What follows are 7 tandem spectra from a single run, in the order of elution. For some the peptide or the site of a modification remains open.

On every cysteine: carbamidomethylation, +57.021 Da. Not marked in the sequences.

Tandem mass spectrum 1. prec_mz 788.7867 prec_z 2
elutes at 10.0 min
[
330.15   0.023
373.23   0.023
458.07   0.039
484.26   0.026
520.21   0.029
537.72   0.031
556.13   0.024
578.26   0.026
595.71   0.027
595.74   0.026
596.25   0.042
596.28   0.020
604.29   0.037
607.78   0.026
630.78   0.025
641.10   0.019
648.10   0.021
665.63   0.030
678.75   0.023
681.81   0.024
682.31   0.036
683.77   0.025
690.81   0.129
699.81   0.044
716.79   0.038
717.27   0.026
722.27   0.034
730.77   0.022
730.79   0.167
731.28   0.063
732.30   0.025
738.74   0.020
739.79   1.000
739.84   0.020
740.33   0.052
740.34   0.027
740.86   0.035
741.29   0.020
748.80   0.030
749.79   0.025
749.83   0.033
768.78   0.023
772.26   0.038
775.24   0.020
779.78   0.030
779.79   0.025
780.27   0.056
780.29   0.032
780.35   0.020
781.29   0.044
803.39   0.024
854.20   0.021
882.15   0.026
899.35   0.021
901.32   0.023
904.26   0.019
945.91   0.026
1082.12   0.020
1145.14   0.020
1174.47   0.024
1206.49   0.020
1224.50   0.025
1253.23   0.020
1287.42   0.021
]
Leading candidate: GY(ph)SDRDGY(ph)GRDR
Probability correct: 0.45
Could also be: GYS(ph)DRDGY(ph)GRDR - 0.10
Assignments, taking the likeliest candidate:
[
330.15   0.023 (unknown)
373.23   0.023 (unknown)
458.07   0.039 (unknown)
484.26   0.026 (unknown)
520.21   0.029 (unknown)
537.72   0.031 (y8++)
556.13   0.024 (unknown)
578.26   0.026 (unknown)
595.71   0.027 (unknown)
595.74   0.026 (unknown)
596.25   0.042 (unknown)
596.28   0.020 (unknown)
604.29   0.037 (unknown)
607.78   0.026 (unknown)
630.78   0.025 (unknown)
641.10   0.019 (unknown)
648.10   0.021 (unknown)
665.63   0.030 (unknown)
678.75   0.023 (unknown)
681.81   0.024 (unknown)
682.31   0.036 (unknown)
683.77   0.025 (unknown)
690.81   0.129 (unknown)
699.81   0.044 (unknown)
716.79   0.038 (unknown)
717.27   0.026 (unknown)
722.27   0.034 (unknown)
730.77   0.022 (unknown)
730.79   0.167 (unknown)
731.28   0.063 (unknown)
732.30   0.025 (unknown)
738.74   0.020 (unknown)
739.79   1.000 (precursor-H3PO4++)
739.84   0.020 (unknown)
740.33   0.052 (unknown)
740.34   0.027 (unknown)
740.86   0.035 (unknown)
741.29   0.020 (unknown)
748.80   0.030 (unknown)
749.79   0.025 (unknown)
749.83   0.033 (unknown)
768.78   0.023 (unknown)
772.26   0.038 (unknown)
775.24   0.020 (unknown)
779.78   0.030 (precursor-H2O++)
779.79   0.025 (unknown)
780.27   0.056 (precursor-NH3++)
780.29   0.032 (unknown)
780.35   0.020 (unknown)
781.29   0.044 (unknown)
803.39   0.024 (unknown)
854.20   0.021 (unknown)
882.15   0.026 (unknown)
899.35   0.021 (unknown)
901.32   0.023 (y7-NH3)
904.26   0.019 (unknown)
945.91   0.026 (unknown)
1082.12   0.020 (unknown)
1145.14   0.020 (unknown)
1174.47   0.024 (unknown)
1206.49   0.020 (unknown)
1224.50   0.025 (unknown)
1253.23   0.020 (unknown)
1287.42   0.021 (b10)
]

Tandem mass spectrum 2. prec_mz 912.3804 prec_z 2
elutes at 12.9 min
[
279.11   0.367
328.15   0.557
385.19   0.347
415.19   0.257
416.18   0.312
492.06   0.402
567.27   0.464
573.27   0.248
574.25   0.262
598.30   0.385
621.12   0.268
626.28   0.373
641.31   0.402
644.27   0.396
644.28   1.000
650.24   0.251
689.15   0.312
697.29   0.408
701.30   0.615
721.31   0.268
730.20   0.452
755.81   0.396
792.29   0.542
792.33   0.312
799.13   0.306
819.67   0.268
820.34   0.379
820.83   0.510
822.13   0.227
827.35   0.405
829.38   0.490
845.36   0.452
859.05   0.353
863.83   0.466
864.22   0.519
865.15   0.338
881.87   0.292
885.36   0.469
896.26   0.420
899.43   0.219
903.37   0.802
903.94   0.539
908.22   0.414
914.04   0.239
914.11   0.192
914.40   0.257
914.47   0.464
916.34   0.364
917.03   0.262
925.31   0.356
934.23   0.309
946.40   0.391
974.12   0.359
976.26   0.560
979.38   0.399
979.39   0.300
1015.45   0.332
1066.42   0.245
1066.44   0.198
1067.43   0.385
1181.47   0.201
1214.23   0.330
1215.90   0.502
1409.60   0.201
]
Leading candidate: SPETGTAGGSSTAS(ph)YSAGR
Probability correct: 0.60
Could also be: SPETGTAGGSSTASYS(ph)AGR - 0.20; SPETGTAGGSSTASY(ph)SAGR - 0.05
From protein: Biorientation of chromosomes in cell division protein 1-like 1 (BOD1L1, Q8NFC6) | Taxon: Homo sapiens
Assignments, taking the likeliest candidate:
[
279.11   0.367 (unknown)
328.15   0.557 (int. PET)
385.19   0.347 (unknown)
415.19   0.257 (b4)
416.18   0.312 (unknown)
492.06   0.402 (unknown)
567.27   0.464 (unknown)
573.27   0.248 (unknown)
574.25   0.262 (unknown)
598.30   0.385 (unknown)
621.12   0.268 (unknown)
626.28   0.373 (b7-H2O)
641.31   0.402 (unknown)
644.27   0.396 (unknown)
644.28   1.000 (b7)
650.24   0.251 (unknown)
689.15   0.312 (unknown)
697.29   0.408 (unknown)
701.30   0.615 (b8)
721.31   0.268 (unknown)
730.20   0.452 (unknown)
755.81   0.396 (y16++)
792.29   0.542 (unknown)
792.33   0.312 (unknown)
799.13   0.306 (unknown)
819.67   0.268 (unknown)
820.34   0.379 (y17++)
820.83   0.510 (unknown)
822.13   0.227 (unknown)
827.35   0.405 (b10-H2O)
829.38   0.490 (unknown)
845.36   0.452 (b10)
859.05   0.353 (unknown)
863.83   0.466 (unknown)
864.22   0.519 (unknown)
865.15   0.338 (unknown)
881.87   0.292 (unknown)
885.36   0.469 (unknown)
896.26   0.420 (unknown)
899.43   0.219 (unknown)
903.37   0.802 (precursor-H2O++)
903.94   0.539 (unknown)
908.22   0.414 (unknown)
914.04   0.239 (unknown)
914.11   0.192 (unknown)
914.40   0.257 (b11-H2O)
914.47   0.464 (unknown)
916.34   0.364 (unknown)
917.03   0.262 (unknown)
925.31   0.356 (unknown)
934.23   0.309 (unknown)
946.40   0.391 (unknown)
974.12   0.359 (unknown)
976.26   0.560 (unknown)
979.38   0.399 (unknown)
979.39   0.300 (y9)
1015.45   0.332 (b12-H2O)
1066.42   0.245 (y10)
1066.44   0.198 (unknown)
1067.43   0.385 (unknown)
1181.47   0.201 (unknown)
1214.23   0.330 (unknown)
1215.90   0.502 (unknown)
1409.60   0.201 (unknown)
]

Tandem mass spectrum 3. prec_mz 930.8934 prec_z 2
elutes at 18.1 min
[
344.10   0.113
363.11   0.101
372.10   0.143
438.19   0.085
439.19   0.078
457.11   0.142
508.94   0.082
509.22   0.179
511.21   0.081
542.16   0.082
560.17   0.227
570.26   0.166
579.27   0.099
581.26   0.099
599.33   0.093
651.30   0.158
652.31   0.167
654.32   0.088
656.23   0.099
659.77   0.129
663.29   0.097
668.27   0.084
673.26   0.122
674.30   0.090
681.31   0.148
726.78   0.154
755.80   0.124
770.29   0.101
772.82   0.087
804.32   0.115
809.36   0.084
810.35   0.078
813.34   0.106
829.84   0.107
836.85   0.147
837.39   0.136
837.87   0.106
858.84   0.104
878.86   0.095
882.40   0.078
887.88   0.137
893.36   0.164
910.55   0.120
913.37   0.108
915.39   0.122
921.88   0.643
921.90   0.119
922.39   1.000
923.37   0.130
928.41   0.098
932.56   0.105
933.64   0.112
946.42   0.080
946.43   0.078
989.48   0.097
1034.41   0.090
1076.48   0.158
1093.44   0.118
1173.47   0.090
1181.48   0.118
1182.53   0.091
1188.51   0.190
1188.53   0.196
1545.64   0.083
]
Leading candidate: STQY(ph)LNQHQTAAMCK
Probability correct: 0.99
Chemical formula: C73H118N23O28PS2 | From protein: Poly(ADP-ribose) glycohydrolase (PARG, Q86W56) | Taxon: Homo sapiens
Assignments:
[
344.10   0.113 (unknown)
363.11   0.101 (unknown)
372.10   0.143 (int. QY(ph))
438.19   0.085 (unknown)
439.19   0.078 (unknown)
457.11   0.142 (unknown)
508.94   0.082 (unknown)
509.22   0.179 (y4)
511.21   0.081 (unknown)
542.16   0.082 (b4-H2O)
560.17   0.227 (b4)
570.26   0.166 (unknown)
579.27   0.099 (unknown)
581.26   0.099 (unknown)
599.33   0.093 (unknown)
651.30   0.158 (y11++)
652.31   0.167 (unknown)
654.32   0.088 (unknown)
656.23   0.099 (b5-NH3)
659.77   0.129 (unknown)
663.29   0.097 (y6-H2O)
668.27   0.084 (b11-NH3++)
673.26   0.122 (b5)
674.30   0.090 (unknown)
681.31   0.148 (y6)
726.78   0.154 (unknown)
755.80   0.124 (unknown)
770.29   0.101 (b6-NH3)
772.82   0.087 (y12++)
804.32   0.115 (unknown)
809.36   0.084 (y7)
810.35   0.078 (unknown)
813.34   0.106 (unknown)
829.84   0.107 (unknown)
836.85   0.147 (y13++)
837.39   0.136 (unknown)
837.87   0.106 (unknown)
858.84   0.104 (unknown)
878.86   0.095 (y14-NH3++)
882.40   0.078 (unknown)
887.88   0.137 (unknown)
893.36   0.164 (unknown)
910.55   0.120 (unknown)
913.37   0.108 (unknown)
915.39   0.122 (unknown)
921.88   0.643 (precursor-H2O++)
921.90   0.119 (unknown)
922.39   1.000 (precursor-NH3++)
923.37   0.130 (unknown)
928.41   0.098 (y8-H2O)
932.56   0.105 (unknown)
933.64   0.112 (unknown)
946.42   0.080 (unknown)
946.43   0.078 (y8)
989.48   0.097 (unknown)
1034.41   0.090 (b8-H2O)
1076.48   0.158 (unknown)
1093.44   0.118 (unknown)
1173.47   0.090 (unknown)
1181.48   0.118 (unknown)
1182.53   0.091 (unknown)
1188.51   0.190 (unknown)
1188.53   0.196 (y10)
1545.64   0.083 (unknown)
]

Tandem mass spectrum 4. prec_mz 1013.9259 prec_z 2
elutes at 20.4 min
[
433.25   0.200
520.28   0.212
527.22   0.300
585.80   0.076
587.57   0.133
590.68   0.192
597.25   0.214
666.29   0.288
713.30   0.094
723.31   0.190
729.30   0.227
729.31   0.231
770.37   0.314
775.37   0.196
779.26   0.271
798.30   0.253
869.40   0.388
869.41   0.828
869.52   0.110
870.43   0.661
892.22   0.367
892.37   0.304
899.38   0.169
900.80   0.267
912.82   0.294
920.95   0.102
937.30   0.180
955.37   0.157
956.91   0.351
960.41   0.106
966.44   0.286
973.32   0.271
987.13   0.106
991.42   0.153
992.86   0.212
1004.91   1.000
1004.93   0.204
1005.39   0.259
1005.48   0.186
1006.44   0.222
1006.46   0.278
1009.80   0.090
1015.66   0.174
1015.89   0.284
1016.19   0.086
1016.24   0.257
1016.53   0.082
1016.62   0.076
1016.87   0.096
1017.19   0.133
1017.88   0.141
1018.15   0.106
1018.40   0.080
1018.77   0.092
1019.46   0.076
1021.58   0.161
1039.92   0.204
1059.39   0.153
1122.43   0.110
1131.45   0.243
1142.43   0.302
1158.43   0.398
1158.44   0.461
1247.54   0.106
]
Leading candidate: NEEENIY(ph)SVPHDSTQGK
Probability correct: 0.50
Could also be: NEEENIYS(ph)VPHDSTQGK - 0.40
From protein: Rho GTPase-activating protein 35 (ARHGAP35, Q9NRY4) | Taxon: Homo sapiens
Assignments, taking the likeliest candidate:
[
433.25   0.200 (y4)
520.28   0.212 (y5)
527.22   0.300 (unknown)
585.80   0.076 (unknown)
587.57   0.133 (unknown)
590.68   0.192 (unknown)
597.25   0.214 (unknown)
666.29   0.288 (int. PHDSTQ)
713.30   0.094 (unknown)
723.31   0.190 (unknown)
729.30   0.227 (unknown)
729.31   0.231 (b6)
770.37   0.314 (unknown)
775.37   0.196 (unknown)
779.26   0.271 (unknown)
798.30   0.253 (unknown)
869.40   0.388 (unknown)
869.41   0.828 (y8)
869.52   0.110 (unknown)
870.43   0.661 (unknown)
892.22   0.367 (unknown)
892.37   0.304 (y15++)
899.38   0.169 (unknown)
900.80   0.267 (unknown)
912.82   0.294 (unknown)
920.95   0.102 (unknown)
937.30   0.180 (unknown)
955.37   0.157 (unknown)
956.91   0.351 (y16++)
960.41   0.106 (unknown)
966.44   0.286 (unknown)
973.32   0.271 (unknown)
987.13   0.106 (unknown)
991.42   0.153 (unknown)
992.86   0.212 (unknown)
1004.91   1.000 (precursor-H2O++)
1004.93   0.204 (unknown)
1005.39   0.259 (unknown)
1005.48   0.186 (unknown)
1006.44   0.222 (unknown)
1006.46   0.278 (unknown)
1009.80   0.090 (unknown)
1015.66   0.174 (unknown)
1015.89   0.284 (unknown)
1016.19   0.086 (unknown)
1016.24   0.257 (unknown)
1016.53   0.082 (unknown)
1016.62   0.076 (unknown)
1016.87   0.096 (unknown)
1017.19   0.133 (unknown)
1017.88   0.141 (unknown)
1018.15   0.106 (unknown)
1018.40   0.080 (unknown)
1018.77   0.092 (unknown)
1019.46   0.076 (unknown)
1021.58   0.161 (unknown)
1039.92   0.204 (unknown)
1059.39   0.153 (b8)
1122.43   0.110 (unknown)
1131.45   0.243 (unknown)
1142.43   0.302 (unknown)
1158.43   0.398 (b9)
1158.44   0.461 (unknown)
1247.54   0.106 (unknown)
]

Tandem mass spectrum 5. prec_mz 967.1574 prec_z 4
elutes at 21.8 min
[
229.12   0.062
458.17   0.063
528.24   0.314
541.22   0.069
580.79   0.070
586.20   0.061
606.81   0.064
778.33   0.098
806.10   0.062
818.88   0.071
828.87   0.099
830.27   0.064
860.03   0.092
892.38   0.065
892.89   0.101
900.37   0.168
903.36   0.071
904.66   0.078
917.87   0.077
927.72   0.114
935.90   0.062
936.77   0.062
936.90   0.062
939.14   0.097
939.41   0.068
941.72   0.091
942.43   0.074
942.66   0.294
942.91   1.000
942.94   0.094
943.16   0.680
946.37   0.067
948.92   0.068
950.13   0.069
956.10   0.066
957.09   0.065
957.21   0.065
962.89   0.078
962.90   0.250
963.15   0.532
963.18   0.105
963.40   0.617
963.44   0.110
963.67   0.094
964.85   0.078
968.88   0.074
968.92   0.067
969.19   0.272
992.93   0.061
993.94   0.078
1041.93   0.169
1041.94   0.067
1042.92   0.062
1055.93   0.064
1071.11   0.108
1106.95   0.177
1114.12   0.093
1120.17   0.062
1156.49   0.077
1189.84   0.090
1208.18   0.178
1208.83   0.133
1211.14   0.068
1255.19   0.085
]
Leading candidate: NEGNLENEGKPEDEVEPDDEGKS(ph)DEEEKPDVEGK
Probability correct: 0.60
Assignments:
[
229.12   0.062 (unknown)
458.17   0.063 (unknown)
528.24   0.314 (b5)
541.22   0.069 (unknown)
580.79   0.070 (unknown)
586.20   0.061 (unknown)
606.81   0.064 (unknown)
778.33   0.098 (b14++)
806.10   0.062 (unknown)
818.88   0.071 (unknown)
828.87   0.099 (unknown)
830.27   0.064 (unknown)
860.03   0.092 (unknown)
892.38   0.065 (b16++)
892.89   0.101 (unknown)
900.37   0.168 (b8)
903.36   0.071 (unknown)
904.66   0.078 (unknown)
917.87   0.077 (unknown)
927.72   0.114 (y24+++)
935.90   0.062 (unknown)
936.77   0.062 (unknown)
936.90   0.062 (unknown)
939.14   0.097 (unknown)
939.41   0.068 (unknown)
941.72   0.091 (unknown)
942.43   0.074 (unknown)
942.66   0.294 (precursor-H3PO4++++)
942.91   1.000 (precursor-H3PO4++++ iso1)
942.94   0.094 (unknown)
943.16   0.680 (precursor-H3PO4++++ iso2)
946.37   0.067 (unknown)
948.92   0.068 (unknown)
950.13   0.069 (unknown)
956.10   0.066 (unknown)
957.09   0.065 (unknown)
957.21   0.065 (unknown)
962.89   0.078 (precursor-NH3++++)
962.90   0.250 (unknown)
963.15   0.532 (unknown)
963.18   0.105 (unknown)
963.40   0.617 (unknown)
963.44   0.110 (unknown)
963.67   0.094 (unknown)
964.85   0.078 (unknown)
968.88   0.074 (unknown)
968.92   0.067 (unknown)
969.19   0.272 (unknown)
992.93   0.061 (y18-H3PO4++)
993.94   0.078 (unknown)
1041.93   0.169 (y18++)
1041.94   0.067 (unknown)
1042.92   0.062 (unknown)
1055.93   0.064 (b19++)
1071.11   0.108 (unknown)
1106.95   0.177 (unknown)
1114.12   0.093 (unknown)
1120.17   0.062 (unknown)
1156.49   0.077 (unknown)
1189.84   0.090 (unknown)
1208.18   0.178 (y32+++)
1208.83   0.133 (unknown)
1211.14   0.068 (unknown)
1255.19   0.085 (unknown)
]

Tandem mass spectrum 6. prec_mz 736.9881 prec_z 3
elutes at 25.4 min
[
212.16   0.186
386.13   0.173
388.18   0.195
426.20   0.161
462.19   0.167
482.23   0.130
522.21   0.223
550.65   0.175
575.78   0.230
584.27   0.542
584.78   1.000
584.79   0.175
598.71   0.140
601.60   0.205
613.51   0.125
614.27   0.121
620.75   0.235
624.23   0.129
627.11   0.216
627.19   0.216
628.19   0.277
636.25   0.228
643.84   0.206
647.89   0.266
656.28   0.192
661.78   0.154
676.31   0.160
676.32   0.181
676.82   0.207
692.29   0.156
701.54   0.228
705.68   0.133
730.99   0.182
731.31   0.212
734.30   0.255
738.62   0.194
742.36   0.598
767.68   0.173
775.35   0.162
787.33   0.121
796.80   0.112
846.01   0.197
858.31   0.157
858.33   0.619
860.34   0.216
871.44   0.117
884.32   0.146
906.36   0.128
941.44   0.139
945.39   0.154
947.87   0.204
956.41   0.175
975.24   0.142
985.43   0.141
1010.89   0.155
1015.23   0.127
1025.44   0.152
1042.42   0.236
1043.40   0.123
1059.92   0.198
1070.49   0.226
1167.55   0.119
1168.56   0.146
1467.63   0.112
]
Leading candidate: HYSPEDEPSPEAQPIAAY(ph)K
Probability correct: 0.90
Chemical formula: C95H138N23O36P | From protein: Uncharacterized protein FLJ45252 (Q6ZSR9) | Taxon: Homo sapiens
Assignments:
[
212.16   0.186 (unknown)
386.13   0.173 (unknown)
388.18   0.195 (unknown)
426.20   0.161 (unknown)
462.19   0.167 (unknown)
482.23   0.130 (int. PSPEA)
522.21   0.223 (unknown)
550.65   0.175 (unknown)
575.78   0.230 (unknown)
584.27   0.542 (y10++)
584.78   1.000 (unknown)
584.79   0.175 (unknown)
598.71   0.140 (unknown)
601.60   0.205 (unknown)
613.51   0.125 (unknown)
614.27   0.121 (b5)
620.75   0.235 (unknown)
624.23   0.129 (unknown)
627.11   0.216 (unknown)
627.19   0.216 (unknown)
628.19   0.277 (unknown)
636.25   0.228 (unknown)
643.84   0.206 (unknown)
647.89   0.266 (unknown)
656.28   0.192 (unknown)
661.78   0.154 (unknown)
676.31   0.160 (y12++)
676.32   0.181 (unknown)
676.82   0.207 (y12++ iso1)
692.29   0.156 (unknown)
701.54   0.228 (unknown)
705.68   0.133 (unknown)
730.99   0.182 (precursor-H2O+++)
731.31   0.212 (precursor-NH3+++)
734.30   0.255 (b13++)
738.62   0.194 (unknown)
742.36   0.598 (y6)
767.68   0.173 (unknown)
775.35   0.162 (unknown)
787.33   0.121 (unknown)
796.80   0.112 (unknown)
846.01   0.197 (unknown)
858.31   0.157 (unknown)
858.33   0.619 (b7)
860.34   0.216 (unknown)
871.44   0.117 (unknown)
884.32   0.146 (unknown)
906.36   0.128 (unknown)
941.44   0.139 (y8)
945.39   0.154 (unknown)
947.87   0.204 (unknown)
956.41   0.175 (unknown)
975.24   0.142 (unknown)
985.43   0.141 (unknown)
1010.89   0.155 (unknown)
1015.23   0.127 (unknown)
1025.44   0.152 (unknown)
1042.42   0.236 (b9)
1043.40   0.123 (unknown)
1059.92   0.198 (unknown)
1070.49   0.226 (y9)
1167.55   0.119 (y10)
1168.56   0.146 (y10 iso1)
1467.63   0.112 (b13)
]

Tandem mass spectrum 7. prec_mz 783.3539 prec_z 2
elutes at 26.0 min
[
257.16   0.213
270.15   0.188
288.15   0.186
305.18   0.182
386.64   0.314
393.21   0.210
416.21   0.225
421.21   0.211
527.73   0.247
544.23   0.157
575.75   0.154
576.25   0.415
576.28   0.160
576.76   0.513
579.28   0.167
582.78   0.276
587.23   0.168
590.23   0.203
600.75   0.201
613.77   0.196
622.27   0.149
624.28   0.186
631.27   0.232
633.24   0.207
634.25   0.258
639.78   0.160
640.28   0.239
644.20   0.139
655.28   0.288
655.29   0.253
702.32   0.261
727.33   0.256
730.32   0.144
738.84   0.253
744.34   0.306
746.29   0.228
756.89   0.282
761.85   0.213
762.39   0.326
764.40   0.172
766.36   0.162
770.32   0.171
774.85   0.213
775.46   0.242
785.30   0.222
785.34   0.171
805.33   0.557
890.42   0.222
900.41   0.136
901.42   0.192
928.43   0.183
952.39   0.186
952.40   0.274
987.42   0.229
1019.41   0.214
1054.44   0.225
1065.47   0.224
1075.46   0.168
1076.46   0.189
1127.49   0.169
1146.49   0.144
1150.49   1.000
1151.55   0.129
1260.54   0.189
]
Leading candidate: TSVQPTFTASQY(ph)R
Probability correct: 0.90
Chemical formula: C65H101N18O25P | From protein: E3 ubiquitin-protein ligase UBR4 (UBR4, Q5T4S7) | Taxon: Homo sapiens
Assignments:
[
257.16   0.213 (unknown)
270.15   0.188 (b3-H2O)
288.15   0.186 (b3)
305.18   0.182 (unknown)
386.64   0.314 (unknown)
393.21   0.210 (unknown)
416.21   0.225 (b4)
421.21   0.211 (int. TFTA)
527.73   0.247 (unknown)
544.23   0.157 (unknown)
575.75   0.154 (y9++)
576.25   0.415 (unknown)
576.28   0.160 (unknown)
576.76   0.513 (unknown)
579.28   0.167 (unknown)
582.78   0.276 (unknown)
587.23   0.168 (unknown)
590.23   0.203 (unknown)
600.75   0.201 (unknown)
613.77   0.196 (unknown)
622.27   0.149 (unknown)
624.28   0.186 (unknown)
631.27   0.232 (y10-NH3++)
633.24   0.207 (y4)
634.25   0.258 (unknown)
639.78   0.160 (y10++)
640.28   0.239 (unknown)
644.20   0.139 (unknown)
655.28   0.288 (unknown)
655.29   0.253 (unknown)
702.32   0.261 (unknown)
727.33   0.256 (unknown)
730.32   0.144 (unknown)
738.84   0.253 (unknown)
744.34   0.306 (unknown)
746.29   0.228 (unknown)
756.89   0.282 (unknown)
761.85   0.213 (unknown)
762.39   0.326 (unknown)
764.40   0.172 (unknown)
766.36   0.162 (unknown)
770.32   0.171 (unknown)
774.85   0.213 (precursor-NH3++)
775.46   0.242 (unknown)
785.30   0.222 (unknown)
785.34   0.171 (unknown)
805.33   0.557 (y6)
890.42   0.222 (unknown)
900.41   0.136 (unknown)
901.42   0.192 (unknown)
928.43   0.183 (unknown)
952.39   0.186 (unknown)
952.40   0.274 (y7)
987.42   0.229 (unknown)
1019.41   0.214 (unknown)
1054.44   0.225 (unknown)
1065.47   0.224 (unknown)
1075.46   0.168 (unknown)
1076.46   0.189 (unknown)
1127.49   0.169 (unknown)
1146.49   0.144 (unknown)
1150.49   1.000 (y9)
1151.55   0.129 (unknown)
1260.54   0.189 (y10-H2O)
]

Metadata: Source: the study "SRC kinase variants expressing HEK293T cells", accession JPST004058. This one is from Homo sapiens. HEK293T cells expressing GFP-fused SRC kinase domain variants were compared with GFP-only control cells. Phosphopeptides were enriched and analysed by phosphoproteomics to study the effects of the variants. The sample: strain: HEK293T; material: cell lysate; extract: TiO2 phosphopeptide enrichment. Digestion was done with trypsin.